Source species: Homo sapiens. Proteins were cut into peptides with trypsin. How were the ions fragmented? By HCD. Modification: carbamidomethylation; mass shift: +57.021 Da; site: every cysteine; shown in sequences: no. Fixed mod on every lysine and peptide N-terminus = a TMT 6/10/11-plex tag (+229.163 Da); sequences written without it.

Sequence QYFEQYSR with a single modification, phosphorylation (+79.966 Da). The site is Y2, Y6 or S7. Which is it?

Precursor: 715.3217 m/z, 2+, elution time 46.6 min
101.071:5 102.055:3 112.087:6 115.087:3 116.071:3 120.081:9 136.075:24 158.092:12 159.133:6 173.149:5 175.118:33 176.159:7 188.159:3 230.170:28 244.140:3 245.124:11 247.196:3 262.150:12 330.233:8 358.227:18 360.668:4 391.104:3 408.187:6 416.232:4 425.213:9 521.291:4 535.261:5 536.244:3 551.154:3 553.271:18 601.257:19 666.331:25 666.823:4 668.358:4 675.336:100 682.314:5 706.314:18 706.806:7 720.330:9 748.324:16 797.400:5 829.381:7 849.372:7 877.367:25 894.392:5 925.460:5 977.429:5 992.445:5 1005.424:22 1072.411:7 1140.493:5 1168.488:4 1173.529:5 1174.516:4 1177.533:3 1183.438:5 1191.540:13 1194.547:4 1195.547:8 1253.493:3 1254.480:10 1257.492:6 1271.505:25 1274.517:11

Y2 is the modified position, so the peptide reads QY[+79.9663]FEQYSR. The evidence from b2 at 601.257, b4 at 877.367 and b5 at 1005.424 fits Y2 and not Y6. Localization to Y2 is in line with b2 at 601.257, b4 at 877.367 and b5 at 1005.424; localization to S7 is not.

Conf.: 0.99
Peak annotations: {"y1": 175.118, "y2": 262.150, "y3": 425.213, "y4": 553.271, "y5": 682.314, "y6": 829.381, "y7": 1072.411, "b1": 358.227, "b2": 601.257, "b3": 748.324, "b4": 877.367, "b5": 1005.424, "b6": 1168.488, "y1-NH3": 158.092, "y2-H2O": 244.140, "y2-NH3": 245.124, "y3-NH3": 408.187, "y4-H2O": 535.261, "y4-NH3": 536.244, "a1": 330.233, "a3": 720.330, "a4": 849.372, "a5": 977.429, "a6": 1140.493, "precursor-H3PO4(2+)": 666.331, "precursor-H2O(2+)": 706.314, "precursor-NH3(2+)": 706.806, "internal Y[+79.9663]F": 391.104, "immonium Q": 101.071, "immonium E": 102.055, "immonium R-NH3": 112.087, "immonium F": 120.081, "immonium Y": 136.075, "intact tag": 230.170}